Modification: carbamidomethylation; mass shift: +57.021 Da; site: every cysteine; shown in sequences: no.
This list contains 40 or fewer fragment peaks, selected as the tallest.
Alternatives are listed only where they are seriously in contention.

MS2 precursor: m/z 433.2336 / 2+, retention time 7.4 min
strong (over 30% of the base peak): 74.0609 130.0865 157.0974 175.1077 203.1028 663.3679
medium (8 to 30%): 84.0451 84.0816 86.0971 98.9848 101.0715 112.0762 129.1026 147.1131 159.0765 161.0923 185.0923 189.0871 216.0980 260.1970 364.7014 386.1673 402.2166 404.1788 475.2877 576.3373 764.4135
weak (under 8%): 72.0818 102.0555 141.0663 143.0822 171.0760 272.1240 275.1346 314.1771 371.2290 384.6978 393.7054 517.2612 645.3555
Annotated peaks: a1 (74.0609) | Q-NH3 immonium (84.0451) | K-NH3 immonium (84.0816) | L/I immonium (86.0971) | Q immonium (101.0715) | y1-H2O (129.1026) | y1-NH3 (130.0865) | y1 (147.1131) | internal TS-CO (161.0923) | internal TS-H2O (171.0760) | a2 (175.1077) | b2-H2O (185.0923) | internal TS (189.0871) | b2 (203.1028) | internal SQ (216.0980) | y2 (260.1970) | b3-H2O (272.1240) | y3-NH3 (371.2290) | internal STSQ (404.1788) | y4 (475.2877) | y5 (576.3373) | y6-H2O (645.3555) | y6 (663.3679) | y7 (764.4135)
Proposed peptide: TTSTSQLK, good
Mods: none
Formula: C35H64N10O15
Precursor error: -3.0 ppm
Intensity explained: 79%
Cleavages seen: 6 of 7
Precursor neutral mass: 864.453 Da
Residues whose order the peaks leave open: S5-Q6

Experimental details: Digestion enzyme: trypsin. Tandem mass spectra were obtained by HCD.